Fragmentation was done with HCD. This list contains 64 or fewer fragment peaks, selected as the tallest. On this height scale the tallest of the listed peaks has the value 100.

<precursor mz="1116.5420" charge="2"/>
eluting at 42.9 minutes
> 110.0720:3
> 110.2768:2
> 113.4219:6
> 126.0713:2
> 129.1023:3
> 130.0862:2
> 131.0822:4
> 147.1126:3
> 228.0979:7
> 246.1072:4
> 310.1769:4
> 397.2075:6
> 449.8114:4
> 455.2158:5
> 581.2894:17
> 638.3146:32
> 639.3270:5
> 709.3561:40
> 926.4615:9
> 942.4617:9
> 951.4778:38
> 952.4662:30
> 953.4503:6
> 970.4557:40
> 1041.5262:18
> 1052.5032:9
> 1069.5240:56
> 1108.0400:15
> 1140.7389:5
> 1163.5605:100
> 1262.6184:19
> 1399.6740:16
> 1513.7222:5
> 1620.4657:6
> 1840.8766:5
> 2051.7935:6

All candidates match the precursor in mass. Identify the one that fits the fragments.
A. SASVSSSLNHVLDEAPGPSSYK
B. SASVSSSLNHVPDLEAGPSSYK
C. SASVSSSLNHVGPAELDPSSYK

B
How many b and y ions does each candidate match? 12 for A, 14 for B and 11 for C.

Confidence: 99%
Labelled peaks:
- 110.0720: immonium H
- 129.1023: y1-H2O
- 130.0862: y1-NH3
- 131.0822: a2
- 147.1126: y1
- 228.0979: b3-H2O
- 246.1072: b3
- 310.1769: y2
- 397.2075: y3
- 455.2158: internal PDLE
- 581.2894: y5
- 638.3146: y6
- 709.3561: y7
- 942.4617: a10
- 951.4778: y9
- 970.4557: b10
- 1041.5262: a11
- 1052.5032: b11-NH3
- 1069.5240: b11
- 1108.0400: prec-NH3^2
- 1163.5605: y11
- 1262.6184: y12
- 1399.6740: y13
- 1513.7222: y14